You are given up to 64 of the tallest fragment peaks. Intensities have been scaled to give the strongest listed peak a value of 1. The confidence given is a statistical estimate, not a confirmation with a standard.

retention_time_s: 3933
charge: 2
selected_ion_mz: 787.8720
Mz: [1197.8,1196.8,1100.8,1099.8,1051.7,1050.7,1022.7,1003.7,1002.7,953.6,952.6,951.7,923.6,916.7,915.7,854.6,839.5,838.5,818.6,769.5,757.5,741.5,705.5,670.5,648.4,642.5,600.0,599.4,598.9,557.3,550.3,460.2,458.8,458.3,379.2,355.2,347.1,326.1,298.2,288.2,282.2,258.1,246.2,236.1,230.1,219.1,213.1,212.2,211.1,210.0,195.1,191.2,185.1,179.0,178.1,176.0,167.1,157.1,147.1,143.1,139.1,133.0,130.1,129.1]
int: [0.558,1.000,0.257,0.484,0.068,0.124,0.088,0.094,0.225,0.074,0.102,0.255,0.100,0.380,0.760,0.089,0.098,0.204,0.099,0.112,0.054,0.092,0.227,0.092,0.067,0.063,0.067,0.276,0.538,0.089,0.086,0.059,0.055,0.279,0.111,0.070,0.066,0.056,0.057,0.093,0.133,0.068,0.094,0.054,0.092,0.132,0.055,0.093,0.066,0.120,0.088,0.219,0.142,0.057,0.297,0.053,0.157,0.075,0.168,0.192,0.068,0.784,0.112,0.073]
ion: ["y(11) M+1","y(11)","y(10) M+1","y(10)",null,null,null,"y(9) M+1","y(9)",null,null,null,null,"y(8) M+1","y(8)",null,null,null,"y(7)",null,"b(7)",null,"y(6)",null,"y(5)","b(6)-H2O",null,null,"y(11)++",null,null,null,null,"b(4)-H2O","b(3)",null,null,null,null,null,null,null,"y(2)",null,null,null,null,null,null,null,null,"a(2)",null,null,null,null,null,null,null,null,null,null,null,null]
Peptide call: SMC(+57.02)PPSPLGC(+57.02)ELVK (confidence 0.99)
PTMs: carbamidomethylation on C3 and carbamidomethylation on C10 | Elemental formula: C66H111N17O21S3 | Share of listed intensity explained: 50% | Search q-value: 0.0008

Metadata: Protein cleavage by trypsin. Fragmentation by HCD. Low-resolution MS/MS; allow 0.5 m/z on fragment masses.